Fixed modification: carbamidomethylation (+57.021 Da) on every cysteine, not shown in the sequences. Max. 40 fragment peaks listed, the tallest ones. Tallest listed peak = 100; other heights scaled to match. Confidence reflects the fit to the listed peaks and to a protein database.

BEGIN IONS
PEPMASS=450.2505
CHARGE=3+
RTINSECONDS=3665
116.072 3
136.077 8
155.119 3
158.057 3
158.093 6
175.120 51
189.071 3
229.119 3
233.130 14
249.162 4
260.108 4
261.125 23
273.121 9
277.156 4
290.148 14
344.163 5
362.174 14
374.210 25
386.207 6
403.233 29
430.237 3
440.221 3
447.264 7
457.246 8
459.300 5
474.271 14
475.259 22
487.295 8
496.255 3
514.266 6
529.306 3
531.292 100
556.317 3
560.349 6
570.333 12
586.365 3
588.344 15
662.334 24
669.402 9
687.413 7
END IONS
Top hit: TPYLIVMGALDR 99%
Modifications: none
Chemical formula: C61H101N15O17S
Calculated mass: 1347.7221 Da
Precursor error: +5.6 ppm
Bond coverage: 9 of 11
Species: Homo sapiens
Residues the ladder does not order: T1-Y3
Labelled peaks:
y1 175.120
y2 290.148
y3 403.233
y4 474.271
y5 531.292
y6 662.334
b3 362.174
b4 475.259
b5 588.344
b6 687.413
y1-NH3 158.093
y2-NH3 273.121
y3-NH3 386.207
y5-NH3 514.266
b3-H2O 344.163
b4-H2O 457.246
b5-H2O 570.333
b6-H2O 669.402
a4 447.264
a5 560.349
int. MG 189.071
int. LD 229.119
int. PY-CO 233.130
int. YL-CO 249.162
int. MGA 260.108
int. PY 261.125
int. YL 277.156
int. PYL 374.210
int. PYLI 487.295
int. PYLIV 586.365
immonium Y 136.077

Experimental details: The analysed material came from Homo sapiens. Protease used: trypsin. Acquired with HCD fragmentation.